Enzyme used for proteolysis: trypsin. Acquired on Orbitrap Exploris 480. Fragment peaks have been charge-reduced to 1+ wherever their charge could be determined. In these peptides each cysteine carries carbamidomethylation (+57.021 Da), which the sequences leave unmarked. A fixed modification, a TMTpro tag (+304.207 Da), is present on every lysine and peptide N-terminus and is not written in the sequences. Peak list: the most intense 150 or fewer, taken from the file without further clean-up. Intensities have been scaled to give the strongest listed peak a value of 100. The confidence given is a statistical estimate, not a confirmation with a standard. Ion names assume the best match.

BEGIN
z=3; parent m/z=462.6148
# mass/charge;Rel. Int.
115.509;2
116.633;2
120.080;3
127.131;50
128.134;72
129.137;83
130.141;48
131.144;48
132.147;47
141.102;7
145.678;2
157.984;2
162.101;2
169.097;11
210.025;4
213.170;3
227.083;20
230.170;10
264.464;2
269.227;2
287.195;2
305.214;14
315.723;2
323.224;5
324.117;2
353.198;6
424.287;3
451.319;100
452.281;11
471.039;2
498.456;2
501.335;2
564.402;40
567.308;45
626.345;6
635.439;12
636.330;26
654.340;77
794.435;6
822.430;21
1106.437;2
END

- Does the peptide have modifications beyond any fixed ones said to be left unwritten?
  No, there is none to report.

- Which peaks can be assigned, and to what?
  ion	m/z
y1	451.32
y2	564.40
y3	635.44
b1	452.28
b2	567.31
b3	654.34
b5	822.43
b3-H2O	636.33
a1	424.29
a3	626.35
a5	794.44
int. PA-CO	141.10
int. PA	169.10
imm F	120.08
whole tag	305.21
reporter ion	127.13
reporter ion	128.13
reporter ion	129.14
reporter ion	130.14
reporter ion	131.14
reporter ion	132.15

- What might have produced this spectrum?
  FDSPAIK
Est. probability: 0.98

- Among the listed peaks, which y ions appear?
  y1, y2 and y3.

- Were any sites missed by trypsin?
  None.

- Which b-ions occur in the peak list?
  b1, b2, b3 and b5.